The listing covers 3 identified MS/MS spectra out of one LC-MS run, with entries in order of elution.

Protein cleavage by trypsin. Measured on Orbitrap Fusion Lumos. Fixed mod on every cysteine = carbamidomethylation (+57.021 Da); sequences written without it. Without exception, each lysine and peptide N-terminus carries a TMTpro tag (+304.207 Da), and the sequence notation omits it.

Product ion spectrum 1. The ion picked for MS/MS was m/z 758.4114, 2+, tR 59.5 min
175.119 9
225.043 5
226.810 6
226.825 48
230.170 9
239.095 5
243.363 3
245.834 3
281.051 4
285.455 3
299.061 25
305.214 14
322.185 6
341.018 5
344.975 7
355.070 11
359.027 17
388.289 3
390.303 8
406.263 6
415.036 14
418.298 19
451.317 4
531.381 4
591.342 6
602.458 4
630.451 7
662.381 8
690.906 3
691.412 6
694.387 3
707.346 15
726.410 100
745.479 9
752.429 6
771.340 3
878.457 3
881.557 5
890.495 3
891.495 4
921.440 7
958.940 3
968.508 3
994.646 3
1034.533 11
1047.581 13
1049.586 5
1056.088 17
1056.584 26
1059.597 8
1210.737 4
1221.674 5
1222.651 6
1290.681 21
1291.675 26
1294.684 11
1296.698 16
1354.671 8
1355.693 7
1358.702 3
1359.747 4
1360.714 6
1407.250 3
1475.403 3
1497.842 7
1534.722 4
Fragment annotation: {"y1": 175.12, "y7": 771.34, "b1": 418.30, "b2": 531.38, "b3": 630.45, "b4": 745.48, "y7-64": 707.35, "y9-64": 921.44, "a1": 390.30, "a3": 602.46, "parent-64^2": 726.41, "whole tag": 305.21}
Match: IIVDTYGGM(ox)AR (confidence 0.90)
Molecular formula: C60[13C]7H111N15[15N]2O20S
Calculated monoisotopic mass: 1514.8088 Da
Explained intensity: 30%
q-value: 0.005

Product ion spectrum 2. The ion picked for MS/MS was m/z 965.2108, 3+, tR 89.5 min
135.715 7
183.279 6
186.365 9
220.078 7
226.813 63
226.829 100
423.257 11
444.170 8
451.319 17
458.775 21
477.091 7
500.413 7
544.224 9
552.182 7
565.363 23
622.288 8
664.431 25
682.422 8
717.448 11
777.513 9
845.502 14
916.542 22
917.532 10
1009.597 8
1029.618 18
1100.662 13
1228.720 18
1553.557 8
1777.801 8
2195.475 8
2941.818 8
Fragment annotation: {"y1": 451.32, "y2": 565.36, "y3": 664.43, "y4": 777.51, "y6": 1009.60, "b4": 717.45, "b5": 845.50, "b6": 916.54, "b7": 1029.62, "b8": 1100.66, "b9": 1228.72, "internal-PTTDE": 544.22}
Match: VLAEQALAQPTTDELMTLVNK (confidence 0.99)
Molecular formula: C115[13C]14H219N27[15N]4O40S
Calculated monoisotopic mass: 2892.6127 Da
Explained intensity: 37%
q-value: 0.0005

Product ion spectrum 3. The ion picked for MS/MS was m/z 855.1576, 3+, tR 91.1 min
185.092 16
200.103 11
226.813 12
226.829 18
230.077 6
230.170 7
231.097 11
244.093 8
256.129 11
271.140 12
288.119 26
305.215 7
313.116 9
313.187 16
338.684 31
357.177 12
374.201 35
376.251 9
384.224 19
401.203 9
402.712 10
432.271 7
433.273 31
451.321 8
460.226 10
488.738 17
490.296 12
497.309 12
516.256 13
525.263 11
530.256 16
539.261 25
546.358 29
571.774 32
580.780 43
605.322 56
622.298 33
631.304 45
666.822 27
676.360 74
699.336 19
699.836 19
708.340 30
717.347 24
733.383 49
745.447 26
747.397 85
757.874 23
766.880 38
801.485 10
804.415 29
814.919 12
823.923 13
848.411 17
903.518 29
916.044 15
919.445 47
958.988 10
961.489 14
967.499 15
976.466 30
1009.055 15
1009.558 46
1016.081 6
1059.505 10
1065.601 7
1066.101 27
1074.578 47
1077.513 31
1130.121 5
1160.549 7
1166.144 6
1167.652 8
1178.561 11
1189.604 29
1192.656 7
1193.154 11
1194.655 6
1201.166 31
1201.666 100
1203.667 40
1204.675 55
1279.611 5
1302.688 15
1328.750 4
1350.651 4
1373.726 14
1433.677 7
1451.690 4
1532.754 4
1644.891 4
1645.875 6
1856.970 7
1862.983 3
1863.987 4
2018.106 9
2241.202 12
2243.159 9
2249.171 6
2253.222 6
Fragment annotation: {"y7": 733.38, "y8": 848.41, "y9": 961.49, "y10": 1074.58, "y11": 1189.60, "y12": 1302.69, "y13": 1373.73, "y14^2": 903.52, "y16": 2018.11, "y16^2": 1009.56, "y17^2": 1066.10, "b1": 433.27, "b2": 546.36, "b8^2": 745.45, "b11^2": 916.04, "b13^2": 1016.08, "b16-17^2": 1130.12, "whole tag": 305.22}
Match: QLPDKAIDLIDEAASSIR (confidence 0.99)
Molecular formula: C100[13C]14H193N25[15N]4O36
Calculated monoisotopic mass: 2562.4514 Da
Explained intensity: 21%
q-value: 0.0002